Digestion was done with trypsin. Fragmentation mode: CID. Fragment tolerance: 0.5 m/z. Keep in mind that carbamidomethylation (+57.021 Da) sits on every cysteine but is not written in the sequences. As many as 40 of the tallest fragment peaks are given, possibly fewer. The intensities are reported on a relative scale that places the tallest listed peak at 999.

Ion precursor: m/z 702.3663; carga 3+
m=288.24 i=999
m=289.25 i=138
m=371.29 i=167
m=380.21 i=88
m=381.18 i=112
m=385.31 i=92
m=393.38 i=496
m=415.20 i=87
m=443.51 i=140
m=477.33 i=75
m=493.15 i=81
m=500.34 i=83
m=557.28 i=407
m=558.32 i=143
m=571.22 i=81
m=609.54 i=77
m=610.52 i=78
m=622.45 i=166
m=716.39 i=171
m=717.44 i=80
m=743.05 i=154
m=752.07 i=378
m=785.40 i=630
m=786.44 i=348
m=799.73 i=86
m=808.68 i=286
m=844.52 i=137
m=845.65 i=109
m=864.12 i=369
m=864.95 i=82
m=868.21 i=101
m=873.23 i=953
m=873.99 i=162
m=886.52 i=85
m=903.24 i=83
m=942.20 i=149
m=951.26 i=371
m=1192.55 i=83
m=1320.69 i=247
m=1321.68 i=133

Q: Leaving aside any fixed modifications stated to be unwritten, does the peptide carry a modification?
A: Modifications to report: none.

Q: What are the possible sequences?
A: GFGVELLKPYDTPMGEPVR (confidence 0.99)

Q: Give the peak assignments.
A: y(3) (371.29) | y(4) (500.34) | y(5) (557.28) | y(7) (785.40) | y(7)(2+) (393.38) | y(8) (886.52) | y(13)(2+) (752.07) | y(14)(2+) (808.68) | y(15)(2+) (873.23) | y(17)(2+) (951.26) | b(7) (716.39) | b(8) (844.52) | b(11)(2+) (610.52) | b(12) (1320.69) | b(16)(2+) (868.21) | y(11)-H2O(2+) (622.45) | y(13)-H2O(2+) (743.05) | y(15)-H2O(2+) (864.12) | y(16)-H2O(3+) (609.54) | y(17)-H2O(2+) (942.20) | y(5) isotope (558.32) | b(7) isotope (717.44) | y(7) isotope (786.44) | b(12) isotope (1321.68)

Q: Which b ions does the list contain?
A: b7, b8, b11, b12 and b16.

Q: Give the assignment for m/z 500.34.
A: The peak at m/z 500.34 is y(4): the last 4 residues (EPVR), charge 1+.

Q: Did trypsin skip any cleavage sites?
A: None present.

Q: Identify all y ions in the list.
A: y3, y4, y5, y7, y8, y13, y14, y15 and y17.